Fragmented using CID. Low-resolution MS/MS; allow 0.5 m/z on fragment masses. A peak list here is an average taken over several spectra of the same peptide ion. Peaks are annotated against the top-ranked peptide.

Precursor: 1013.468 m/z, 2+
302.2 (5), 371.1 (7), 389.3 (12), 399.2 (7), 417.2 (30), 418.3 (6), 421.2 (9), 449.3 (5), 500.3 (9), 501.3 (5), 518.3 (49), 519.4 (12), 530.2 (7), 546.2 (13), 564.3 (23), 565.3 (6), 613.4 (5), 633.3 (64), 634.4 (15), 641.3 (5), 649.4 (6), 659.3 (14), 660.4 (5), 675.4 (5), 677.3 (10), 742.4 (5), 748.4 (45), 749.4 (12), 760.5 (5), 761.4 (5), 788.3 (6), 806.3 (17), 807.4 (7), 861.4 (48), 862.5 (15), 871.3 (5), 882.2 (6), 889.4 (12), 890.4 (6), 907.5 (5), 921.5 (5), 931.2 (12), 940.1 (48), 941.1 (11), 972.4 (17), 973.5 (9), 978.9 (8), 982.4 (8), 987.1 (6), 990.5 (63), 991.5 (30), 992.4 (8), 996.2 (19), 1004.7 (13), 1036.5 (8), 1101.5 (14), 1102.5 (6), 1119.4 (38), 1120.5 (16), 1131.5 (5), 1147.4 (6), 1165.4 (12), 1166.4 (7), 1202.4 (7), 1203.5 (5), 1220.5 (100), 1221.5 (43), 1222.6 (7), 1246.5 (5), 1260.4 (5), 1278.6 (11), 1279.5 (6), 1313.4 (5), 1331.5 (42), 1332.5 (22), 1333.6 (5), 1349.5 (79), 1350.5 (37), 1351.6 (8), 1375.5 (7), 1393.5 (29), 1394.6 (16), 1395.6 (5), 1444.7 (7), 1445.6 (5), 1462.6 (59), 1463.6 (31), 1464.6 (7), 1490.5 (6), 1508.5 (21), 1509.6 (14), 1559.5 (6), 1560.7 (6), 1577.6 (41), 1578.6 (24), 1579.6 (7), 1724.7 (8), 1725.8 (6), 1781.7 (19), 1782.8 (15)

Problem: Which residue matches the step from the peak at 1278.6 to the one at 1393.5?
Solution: Measured gap 114.9 versus residue mass 115.0: a match to aspartate (D).

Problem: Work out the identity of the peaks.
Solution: y3+ (389.3), y4+ (518.3), y5+ (633.3), y6+ (748.4), y7+ (861.4), y8+ (990.5), y9+ (1119.4), y10+ (1220.5), y11+ (1349.5), y11++ (675.4), y12+ (1462.6), y13+ (1577.6), y14+ (1724.7), y15+ (1781.7), y16++ (940.1), b3+ (302.2), b5+ (564.3), b6+ (677.3), b7+ (806.3), b9+ (1036.5), b10+ (1165.4), b11+ (1278.6), b12+ (1393.5), b13+ (1508.5), y3-H2O+ (371.1), y4-H2O+ (500.3), y8-H2O+ (972.4), y9-H2O+ (1101.5), y10-H2O+ (1202.4), y12-H2O+ (1444.7), b5-H2O+ (546.2), b6-H2O+ (659.3), b7-H2O+ (788.3), b8-H2O+ (889.4), b10-H2O+ (1147.4), b12-H2O+ (1375.5), b13-H2O+ (1490.5), a4+ (421.2), a6+ (649.4), prec-H2O++ (1004.7), y4+ isotope (519.4), b5+ isotope (565.3), y5+ isotope (634.4), b6-H2O+ isotope (660.4), y6+ isotope (749.4), b7+ isotope (807.4), y7+ isotope (862.5), b8-H2O+ isotope (890.4), y8-H2O+ isotope (973.5), y8+ isotope (991.5), y9+ isotope (1120.5), b10+ isotope (1166.4), y10+ isotope (1221.5), b11+ isotope (1279.5), y11+ isotope (1350.5), b12+ isotope (1394.6), y12+ isotope (1463.6), b13+ isotope (1509.6), y13+ isotope (1578.6), y14+ isotope (1725.8), y15+ isotope (1782.8)

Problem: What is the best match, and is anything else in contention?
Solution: {"FPGFDIETEELDDETLR": "99%"}

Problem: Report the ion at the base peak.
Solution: The ion observed at m/z 1220.5 is y10+. It represents the last 10 residues (TEELDDETLR), charge 1+.

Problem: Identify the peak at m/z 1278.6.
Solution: At m/z 1278.6: b11+, corresponding to the first 11 residues (FPGFDIETEEL), charge 1+.